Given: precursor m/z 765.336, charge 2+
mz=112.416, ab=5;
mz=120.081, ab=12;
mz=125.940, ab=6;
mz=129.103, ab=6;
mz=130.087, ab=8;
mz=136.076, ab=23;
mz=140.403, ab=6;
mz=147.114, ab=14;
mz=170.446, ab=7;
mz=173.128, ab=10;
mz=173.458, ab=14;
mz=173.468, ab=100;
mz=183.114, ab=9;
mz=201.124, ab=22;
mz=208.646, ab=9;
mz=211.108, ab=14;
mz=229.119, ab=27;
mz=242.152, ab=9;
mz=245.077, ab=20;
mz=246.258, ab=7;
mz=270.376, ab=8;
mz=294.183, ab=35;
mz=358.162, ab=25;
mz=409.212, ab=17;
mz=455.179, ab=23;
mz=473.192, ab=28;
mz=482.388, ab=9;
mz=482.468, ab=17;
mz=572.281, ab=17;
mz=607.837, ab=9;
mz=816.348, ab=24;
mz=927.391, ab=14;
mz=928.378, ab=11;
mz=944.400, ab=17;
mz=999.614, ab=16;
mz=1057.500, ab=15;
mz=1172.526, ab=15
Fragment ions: 120.081 [immonium F], 129.103 [y1-H2O], 130.087 [y1-NH3], 136.076 [immonium Y], 147.114 [y1], 201.124 [a2], 211.108 [b2-H2O], 229.119 [b2], 242.152 [LQ internal], 245.077 [ED internal], 294.183 [y2], 358.162 [b3], 409.212 [y3], 455.179 [b4-H2O], 473.192 [b4], 572.281 [y4], 816.348 [y6], 927.391 [y7-NH3], 944.400 [y7], 1057.500 [y8], 1172.526 [y9]
Rank 1: [+27.9949]-SLEDLQDEYDFK
P(correct): 80%
Could also be: S[+27.9949]LEDLQDEYDFK (confidence 5%); another sequence or form (confidence 15%)
Localization is not certain.

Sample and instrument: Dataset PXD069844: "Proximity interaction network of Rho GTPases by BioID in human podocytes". Sample source (organism): Homo sapiens. The sample: material: immortalized podocytes, streptavidin pulldown; treatment: BioID bait Cdc42; genotype: wild type. Proteolysis: trypsin. The spectra were recorded on Orbitrap Fusion.